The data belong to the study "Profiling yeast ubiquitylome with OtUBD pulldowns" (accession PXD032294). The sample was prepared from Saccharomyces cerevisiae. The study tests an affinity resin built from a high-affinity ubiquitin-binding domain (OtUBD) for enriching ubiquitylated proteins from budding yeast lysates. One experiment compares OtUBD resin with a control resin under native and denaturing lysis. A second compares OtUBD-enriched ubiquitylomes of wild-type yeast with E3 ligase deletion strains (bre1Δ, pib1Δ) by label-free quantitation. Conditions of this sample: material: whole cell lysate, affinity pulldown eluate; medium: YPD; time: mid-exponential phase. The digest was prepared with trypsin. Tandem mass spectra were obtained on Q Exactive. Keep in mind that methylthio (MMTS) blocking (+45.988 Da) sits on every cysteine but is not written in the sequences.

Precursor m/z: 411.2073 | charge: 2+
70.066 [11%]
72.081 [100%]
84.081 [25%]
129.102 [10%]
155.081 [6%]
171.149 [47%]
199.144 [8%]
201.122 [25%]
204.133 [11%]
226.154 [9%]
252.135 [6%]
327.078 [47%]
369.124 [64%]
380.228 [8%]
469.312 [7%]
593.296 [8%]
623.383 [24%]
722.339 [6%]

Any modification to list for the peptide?
Yes. The peptide carries the following: oxidation on M3.

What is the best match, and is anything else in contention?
{"VEM[Oxidation]LEGK": "confident"}

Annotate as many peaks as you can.
204.133 -> y2, 593.296 -> y5, 722.339 -> y6, 129.102 -> y1-H2O, 201.122 -> a2, 72.081 -> imm(V), 84.081 -> imm(K-NH3)